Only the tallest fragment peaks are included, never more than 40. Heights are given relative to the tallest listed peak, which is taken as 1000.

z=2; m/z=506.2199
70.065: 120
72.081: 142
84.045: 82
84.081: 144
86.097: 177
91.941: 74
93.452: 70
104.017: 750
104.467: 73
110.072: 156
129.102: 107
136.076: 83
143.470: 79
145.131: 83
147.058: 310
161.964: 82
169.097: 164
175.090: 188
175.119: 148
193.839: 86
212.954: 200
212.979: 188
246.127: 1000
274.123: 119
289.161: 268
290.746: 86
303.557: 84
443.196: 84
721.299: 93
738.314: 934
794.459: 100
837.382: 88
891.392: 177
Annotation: 175.119 is y1 +R, 289.161 is y2 +N, 738.314 is y6, 837.382 is y7 +V, 274.123 is b2 +C[+71.0371]V, 147.058 is a1, 246.127 is a2, 72.081 is imm(V), 136.076 is imm(Y)
Matches:
* C[+71.0371]VGNYDNR (95%)
Modified residues: propionamide on C1
Molecular formula: C40H62N14O15S
Monoisotopic mass: 1010.4240 Da
Explained intensity: 47%
Cleavages seen: 4 of 7
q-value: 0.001
Protein: cAMP-dependent protein kinase type II-beta regulatory subunit (PRKAR2B, P31322)
Protein's organism: Bos taurus
Observed mass: 1010.425 Da
Order not fixed by the main ion series: G3-D6

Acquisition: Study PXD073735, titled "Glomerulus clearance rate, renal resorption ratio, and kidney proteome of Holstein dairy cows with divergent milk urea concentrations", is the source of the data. The sample was sourced from Bos taurus. Kidney cortex and medulla powder was lysed, separated by SDS-PAGE, and each lane cut into 10 slices for in-gel trypsin digestion. Peptides were run on EASY-nLC 1200 C18 nanoLC with a Q Exactive HF Orbitrap; slice data merged per animal. Experimental condition: strain: German Holstein; material: kidney cortex and medulla; medium: total mixed ration, 15% crude protein. The enzyme used for digestion was trypsin. Mass spectrometer used: Q Exactive HF.